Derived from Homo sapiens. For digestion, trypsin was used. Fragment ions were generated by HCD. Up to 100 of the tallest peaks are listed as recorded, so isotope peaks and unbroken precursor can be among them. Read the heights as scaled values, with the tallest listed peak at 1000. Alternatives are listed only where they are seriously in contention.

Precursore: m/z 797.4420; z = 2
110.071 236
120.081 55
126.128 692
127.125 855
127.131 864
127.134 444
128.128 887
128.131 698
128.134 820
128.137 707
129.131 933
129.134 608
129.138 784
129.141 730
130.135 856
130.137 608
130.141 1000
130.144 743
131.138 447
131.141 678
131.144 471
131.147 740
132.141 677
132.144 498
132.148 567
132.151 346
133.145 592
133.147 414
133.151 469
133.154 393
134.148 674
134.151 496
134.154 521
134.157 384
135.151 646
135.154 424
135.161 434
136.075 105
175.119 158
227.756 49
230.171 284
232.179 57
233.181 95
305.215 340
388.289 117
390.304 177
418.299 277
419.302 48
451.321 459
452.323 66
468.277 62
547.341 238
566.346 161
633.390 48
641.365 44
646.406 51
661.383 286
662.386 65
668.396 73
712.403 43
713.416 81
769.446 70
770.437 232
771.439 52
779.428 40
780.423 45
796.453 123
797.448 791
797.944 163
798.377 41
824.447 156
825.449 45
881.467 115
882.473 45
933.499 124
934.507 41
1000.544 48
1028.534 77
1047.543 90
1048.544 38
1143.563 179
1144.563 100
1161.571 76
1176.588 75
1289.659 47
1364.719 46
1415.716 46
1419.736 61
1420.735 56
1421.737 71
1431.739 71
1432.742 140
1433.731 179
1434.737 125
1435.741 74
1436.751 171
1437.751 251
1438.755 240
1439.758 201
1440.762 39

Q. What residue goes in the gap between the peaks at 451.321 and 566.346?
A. The distance between the peaks is 115.025, which fits the residue mass of aspartate (D), 115.027.

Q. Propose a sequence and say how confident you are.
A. [TMTpro]-LENYGFDK[TMTpro]
ID confidence: 0.99
Also possible: none in contention

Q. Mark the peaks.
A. 451.321 (y1); 566.346 (y2); 713.416 (y3); 770.437 (y4); 933.499 (y5); 1047.543 (y6); 1176.588 (y7); 418.299 (b1); 547.341 (b2); 661.383 (b3); 824.447 (b4); 881.467 (b5); 1028.534 (b6); 1143.563 (b7); 390.304 (a1); 633.390 (a3); 796.453 (a4); 1000.544 (a6); 120.081 (immonium F); 136.075 (immonium Y); 305.215 (cleaved tag); 126.128 (tag reporter); 127.125 (tag reporter); 127.131 (tag reporter); 127.134 (tag reporter); 128.128 (tag reporter); 128.131 (tag reporter); 128.134 (tag reporter); 128.137 (tag reporter); 129.131 (tag reporter); 129.134 (tag reporter); 129.138 (tag reporter); 129.141 (tag reporter); 130.135 (tag reporter); 130.137 (tag reporter); 130.141 (tag reporter); 130.144 (tag reporter); 131.138 (tag reporter); 131.141 (tag reporter); 131.144 (tag reporter); 131.147 (tag reporter); 132.141 (tag reporter); 132.144 (tag reporter); 132.148 (tag reporter); 132.151 (tag reporter); 133.145 (tag reporter); 133.147 (tag reporter); 133.151 (tag reporter); 133.154 (tag reporter); 134.148 (tag reporter); 134.151 (tag reporter); 134.154 (tag reporter); 134.157 (tag reporter); 135.151 (tag reporter); 135.154 (tag reporter); 135.161 (tag reporter); 419.302 (b1 13C); 452.323 (y1 13C); 662.386 (b3 13C); 771.439 (y4 13C); 825.449 (b4 13C); 882.473 (b5 13C); 934.507 (y5 13C); 1048.544 (y6 13C); 1144.563 (b7 13C)

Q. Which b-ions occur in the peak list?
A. b1, b2, b3, b4, b5, b6 and b7.

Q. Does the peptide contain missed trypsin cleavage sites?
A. No site was missed.

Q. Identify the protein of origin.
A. PMS1 protein homolog 1 (PMS1, P54277), residues 44 to 51.

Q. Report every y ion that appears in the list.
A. y1, y2, y3, y4, y5, y6 and y7.